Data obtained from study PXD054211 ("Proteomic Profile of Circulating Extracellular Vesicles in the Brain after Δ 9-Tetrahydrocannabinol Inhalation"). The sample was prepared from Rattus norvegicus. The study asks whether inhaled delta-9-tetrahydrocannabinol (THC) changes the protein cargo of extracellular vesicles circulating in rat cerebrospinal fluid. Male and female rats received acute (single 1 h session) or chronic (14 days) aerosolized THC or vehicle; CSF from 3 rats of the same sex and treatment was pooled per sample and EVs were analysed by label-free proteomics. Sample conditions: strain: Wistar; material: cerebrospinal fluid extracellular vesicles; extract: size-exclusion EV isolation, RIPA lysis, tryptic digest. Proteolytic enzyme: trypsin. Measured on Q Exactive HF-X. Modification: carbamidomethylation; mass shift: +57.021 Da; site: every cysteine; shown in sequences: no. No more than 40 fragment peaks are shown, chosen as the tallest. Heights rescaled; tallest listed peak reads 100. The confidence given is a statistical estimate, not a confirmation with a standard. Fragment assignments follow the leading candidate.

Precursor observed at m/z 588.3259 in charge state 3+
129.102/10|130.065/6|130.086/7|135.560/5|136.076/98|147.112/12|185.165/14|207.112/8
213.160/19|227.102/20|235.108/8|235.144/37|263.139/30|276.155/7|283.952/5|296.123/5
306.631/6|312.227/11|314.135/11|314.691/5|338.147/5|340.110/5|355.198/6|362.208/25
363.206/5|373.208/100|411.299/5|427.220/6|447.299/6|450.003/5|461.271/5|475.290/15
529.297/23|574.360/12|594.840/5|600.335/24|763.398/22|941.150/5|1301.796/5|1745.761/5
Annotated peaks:
mz,ion
147.11,y1 +K
276.16,y2 +E
373.21,y3 +P
529.30,y5 +GV
600.34,y6 +A
763.40,y7 +Y
263.14,b2 +YV
362.21,b3 +V
475.29,b4 +L
574.36,b5 +V
129.10,y1-H2O
130.09,y1-NH3
355.20,y3-H2O
235.14,a2
447.30,a4
185.17,internal-VL-CO
207.11,internal-YA-CO
213.16,internal-VL
227.10,internal-PE
235.11,internal-YA
296.12,internal-PSE-H2O
312.23,internal-VVL
314.14,internal-PSE
411.30,internal-VVLV
427.22,internal-PSEL
136.08,Imm-Y
Candidates:
  YVVLVPSELYAGVPEK [0.99]
Chemical formula: C84H131N17O24; Theoretical neutral mass: 1761.9553 Da; Mass error: +0.3 ppm; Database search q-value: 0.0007